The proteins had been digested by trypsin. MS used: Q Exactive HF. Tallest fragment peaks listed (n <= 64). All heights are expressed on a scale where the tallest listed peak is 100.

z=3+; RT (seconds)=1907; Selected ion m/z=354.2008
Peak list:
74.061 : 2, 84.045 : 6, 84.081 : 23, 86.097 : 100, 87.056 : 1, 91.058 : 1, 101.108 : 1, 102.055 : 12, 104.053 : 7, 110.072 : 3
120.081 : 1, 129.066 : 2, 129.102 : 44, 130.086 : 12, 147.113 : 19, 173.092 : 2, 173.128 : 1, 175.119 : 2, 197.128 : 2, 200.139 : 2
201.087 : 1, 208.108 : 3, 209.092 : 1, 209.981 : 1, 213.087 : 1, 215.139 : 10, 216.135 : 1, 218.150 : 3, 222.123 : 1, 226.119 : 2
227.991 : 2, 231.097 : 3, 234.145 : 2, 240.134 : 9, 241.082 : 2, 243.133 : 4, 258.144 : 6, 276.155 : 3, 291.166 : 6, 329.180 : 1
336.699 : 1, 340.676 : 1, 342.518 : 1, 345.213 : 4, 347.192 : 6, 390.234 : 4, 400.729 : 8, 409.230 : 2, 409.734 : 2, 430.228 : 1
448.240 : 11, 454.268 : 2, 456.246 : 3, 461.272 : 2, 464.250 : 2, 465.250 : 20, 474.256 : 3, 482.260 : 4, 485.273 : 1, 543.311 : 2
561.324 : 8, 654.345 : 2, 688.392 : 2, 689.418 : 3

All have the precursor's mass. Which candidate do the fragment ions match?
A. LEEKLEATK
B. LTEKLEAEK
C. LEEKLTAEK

C fits best. Matched b and y ions by option: 9 for A, 6 for B and 11 for C.

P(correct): 0.99
Peaks accounted for: 74.06 = y1++, 84.05 = immonium E-H2O, 84.08 = immonium K-NH3, 86.10 = immonium L/I, 101.11 = immonium K, 102.06 = immonium E, 129.10 = y1-H2O, 130.09 = y1-NH3, 147.11 = y1, 173.09 = int(TA), 201.09 = int(AE), 215.14 = a2, 243.13 = b2, 258.14 = y2-H2O, 276.16 = y2, 329.18 = y3-H2O, 336.70 = y6-NH3++, 345.21 = y6++, 347.19 = y3, 400.73 = y7-H2O++, 409.73 = y7++, 430.23 = y4-H2O, 448.24 = y4, 465.25 = y8-H2O++, 474.26 = y8++, 482.26 = b4-H2O, 543.31 = y5-H2O, 561.32 = y5, 689.42 = y6
Probable co-eluting peptide: IKENLAVGSK (3+, m/z 353.54): 234.15 = y2, 291.17 = y3, 390.23 = y4, 461.27 = y5, 485.27 = b4